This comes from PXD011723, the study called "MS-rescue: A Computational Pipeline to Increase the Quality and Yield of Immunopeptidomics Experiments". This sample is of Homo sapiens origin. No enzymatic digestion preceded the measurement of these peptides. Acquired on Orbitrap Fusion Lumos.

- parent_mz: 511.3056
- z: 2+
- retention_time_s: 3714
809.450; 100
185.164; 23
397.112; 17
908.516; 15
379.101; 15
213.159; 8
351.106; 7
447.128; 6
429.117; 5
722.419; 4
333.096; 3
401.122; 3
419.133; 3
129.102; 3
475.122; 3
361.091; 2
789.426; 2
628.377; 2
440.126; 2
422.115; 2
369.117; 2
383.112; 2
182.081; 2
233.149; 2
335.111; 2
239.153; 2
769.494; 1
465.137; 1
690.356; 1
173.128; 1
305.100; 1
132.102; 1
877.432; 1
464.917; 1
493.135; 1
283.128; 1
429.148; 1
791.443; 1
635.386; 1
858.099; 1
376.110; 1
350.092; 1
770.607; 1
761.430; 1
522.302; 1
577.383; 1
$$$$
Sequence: IVSSLRLAY
Confidence in the match: 99%
Modified residues: none | Formula: C47H80N12O13 | Calculated monoisotopic mass: 1020.5968 Da | Intensity explained: 60% | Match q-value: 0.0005 | Protein match: ADP-ribosylation factor GTPase-activating protein 3 (ARFGAP3, Q9NP61) | Location: 271-279 | Taxon: Homo sapiens | Precursor neutral mass: 1020.597 Da
Matched peaks: 182.081 = y1; 522.302 = y4; 635.386 = y5; 722.419 = y6; 809.450 = y7; 908.516 = y8; 213.159 = b2; 769.494 = b7; 791.443 = y7-H2O; 185.164 = a2